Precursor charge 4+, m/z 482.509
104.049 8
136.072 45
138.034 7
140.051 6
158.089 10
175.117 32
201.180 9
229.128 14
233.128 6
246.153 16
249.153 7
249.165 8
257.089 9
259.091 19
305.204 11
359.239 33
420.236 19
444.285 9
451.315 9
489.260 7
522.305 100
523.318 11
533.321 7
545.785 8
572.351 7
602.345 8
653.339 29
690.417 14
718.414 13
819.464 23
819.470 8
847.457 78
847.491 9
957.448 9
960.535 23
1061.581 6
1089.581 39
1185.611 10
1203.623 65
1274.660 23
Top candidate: [iTRAQ8plex]-RQEEIENAMYLAR
Match confidence: 99%
Alternative assignments: none in contention
PTMs: an iTRAQ 8-plex tag on the N-terminus
Chemical formula: C75[13C]7H135N24[15N]O26S
Intensity explained: 70%
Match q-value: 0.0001
Order not shown by the fragments: R1-E3
Fragment matches: y1 175.117, y2-NH3 229.128, y2 246.153, internal EE 259.091, y3 359.239, y4 522.305, b2-NH3 572.351, y5 653.339, a3 690.417, b3 718.414, a4 819.464, b4 847.457, b5 960.535, a6 1061.581, b6 1089.581, b7-H2O 1185.611, b7 1203.623, b8 1274.660

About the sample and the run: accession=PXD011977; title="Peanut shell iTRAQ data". This sample is of Arachis hypogaea origin. Sample details: run type: fraction series; material: shell; extract: high-pH reversed-phase peptide fraction; itraq channels: mixed treatment conditions. The peptides result from digestion with trypsin. MS used: TripleTOF 5600.